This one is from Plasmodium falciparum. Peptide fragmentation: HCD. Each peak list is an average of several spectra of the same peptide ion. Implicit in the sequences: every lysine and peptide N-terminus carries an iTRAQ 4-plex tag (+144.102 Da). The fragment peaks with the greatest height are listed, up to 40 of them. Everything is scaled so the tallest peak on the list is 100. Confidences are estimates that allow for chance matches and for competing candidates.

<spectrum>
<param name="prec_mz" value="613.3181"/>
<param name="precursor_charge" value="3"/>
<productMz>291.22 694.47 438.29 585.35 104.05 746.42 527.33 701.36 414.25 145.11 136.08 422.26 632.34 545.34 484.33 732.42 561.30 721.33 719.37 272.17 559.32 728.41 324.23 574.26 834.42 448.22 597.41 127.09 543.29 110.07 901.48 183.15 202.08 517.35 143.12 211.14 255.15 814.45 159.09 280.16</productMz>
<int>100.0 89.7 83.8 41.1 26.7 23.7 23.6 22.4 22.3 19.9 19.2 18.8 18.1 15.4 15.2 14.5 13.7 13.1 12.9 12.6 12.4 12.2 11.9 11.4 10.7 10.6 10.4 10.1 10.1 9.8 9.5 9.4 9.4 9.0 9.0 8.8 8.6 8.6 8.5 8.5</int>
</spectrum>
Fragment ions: immonium M = 104.05, intact tag = 145.11, int(SN) = 202.08, y1 = 291.22, b3-H2O = 414.25, y2 = 438.29, a4 = 517.35, b4-H2O = 527.33, b4 = 545.34, y3 = 585.35, b6-H2O = 728.41, y4 = 732.42, b6 = 746.42
Interpretation: LSSISNMNDFFFK
ID confidence: 99%
Next best: n/a
Monoisotopic mass: 1836.9324 Da; Bonds covered: 6 of 12; Residues the ladder does not order: L1-I4, S5-N6, M7-D9